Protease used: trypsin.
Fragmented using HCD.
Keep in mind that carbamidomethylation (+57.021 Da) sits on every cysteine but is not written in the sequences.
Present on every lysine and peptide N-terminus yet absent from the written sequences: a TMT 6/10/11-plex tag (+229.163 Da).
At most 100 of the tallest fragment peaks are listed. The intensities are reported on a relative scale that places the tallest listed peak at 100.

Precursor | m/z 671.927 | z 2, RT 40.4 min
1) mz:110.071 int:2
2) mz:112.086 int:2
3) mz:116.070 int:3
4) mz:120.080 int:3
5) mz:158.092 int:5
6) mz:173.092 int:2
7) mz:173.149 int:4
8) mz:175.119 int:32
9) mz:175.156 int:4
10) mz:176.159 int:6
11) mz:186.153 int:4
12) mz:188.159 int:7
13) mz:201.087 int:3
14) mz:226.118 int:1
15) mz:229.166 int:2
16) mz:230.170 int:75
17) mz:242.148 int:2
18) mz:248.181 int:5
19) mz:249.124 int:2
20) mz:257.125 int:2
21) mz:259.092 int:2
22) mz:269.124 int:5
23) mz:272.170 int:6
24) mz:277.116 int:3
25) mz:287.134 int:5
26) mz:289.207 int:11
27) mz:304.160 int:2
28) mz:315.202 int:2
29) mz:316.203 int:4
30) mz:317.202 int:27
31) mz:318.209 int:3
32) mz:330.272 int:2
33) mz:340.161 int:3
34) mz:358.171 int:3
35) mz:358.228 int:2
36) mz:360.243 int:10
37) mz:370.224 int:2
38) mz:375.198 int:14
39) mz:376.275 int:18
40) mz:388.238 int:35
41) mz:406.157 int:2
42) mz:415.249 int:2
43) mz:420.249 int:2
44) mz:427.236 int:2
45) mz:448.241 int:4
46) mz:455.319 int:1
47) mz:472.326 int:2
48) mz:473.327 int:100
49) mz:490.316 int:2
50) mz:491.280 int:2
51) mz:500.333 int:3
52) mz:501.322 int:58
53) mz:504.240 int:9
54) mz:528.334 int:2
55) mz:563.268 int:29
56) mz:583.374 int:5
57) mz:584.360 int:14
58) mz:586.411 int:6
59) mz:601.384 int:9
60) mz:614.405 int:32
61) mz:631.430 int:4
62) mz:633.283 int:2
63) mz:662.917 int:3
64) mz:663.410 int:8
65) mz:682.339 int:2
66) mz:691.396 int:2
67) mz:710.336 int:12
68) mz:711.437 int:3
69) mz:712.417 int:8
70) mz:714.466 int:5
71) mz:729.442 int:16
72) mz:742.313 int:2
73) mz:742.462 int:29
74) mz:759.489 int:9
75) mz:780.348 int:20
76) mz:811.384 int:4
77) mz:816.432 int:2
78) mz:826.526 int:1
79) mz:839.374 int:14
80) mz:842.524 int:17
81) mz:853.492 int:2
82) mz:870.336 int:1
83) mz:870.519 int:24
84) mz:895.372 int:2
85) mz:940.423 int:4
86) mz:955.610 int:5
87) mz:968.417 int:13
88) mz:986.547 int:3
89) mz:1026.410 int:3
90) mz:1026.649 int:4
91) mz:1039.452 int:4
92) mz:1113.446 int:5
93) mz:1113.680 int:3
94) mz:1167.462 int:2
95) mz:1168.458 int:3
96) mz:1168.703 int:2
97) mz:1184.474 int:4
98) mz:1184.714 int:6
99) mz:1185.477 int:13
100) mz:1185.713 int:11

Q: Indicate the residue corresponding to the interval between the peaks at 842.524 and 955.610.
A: With a residue mass of 113.084, leucine or isoleucine (L/I) matches the gap of 113.086.

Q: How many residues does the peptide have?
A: It contains 8 residues.

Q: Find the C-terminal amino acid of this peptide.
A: The residue is lysine (K).

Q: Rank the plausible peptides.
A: {"SALIQQPK": "99%"}

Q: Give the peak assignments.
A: {"int. QP": 226.118, "whole tag": 230.170, "int. IQ": 242.148, "int. QQ": 257.125, "a1": 289.207, "b1": 317.202, "a2": 360.243, "b2-H2O": 370.224, "y1": 376.275, "b2": 388.238, "y2-H2O": 455.319, "y2": 473.327, "b3": 501.322, "y3-H2O": 583.374, "y3-NH3": 584.360, "a4": 586.411, "y3": 601.384, "b4": 614.405, "precursor-H2O²⁺": 662.917, "precursor-NH3²⁺": 663.410, "y4-H2O": 711.437, "y4-NH3": 712.417, "a5": 714.466, "y4": 729.442, "b5": 742.462, "y5": 842.524, "b6-NH3": 853.492, "b6": 870.519, "y6": 955.610, "y7": 1026.649}
Likely interfering peptide: SMDFEEAER (2+), giving y1 175.119, y2 304.160, y3 375.198, b2 448.241, y4 504.240, b3 563.268, y5 633.283, b4 710.336, y6 780.348, b5 839.374, y7 895.372, b6 968.417, y8 1026.410, b7 1039.452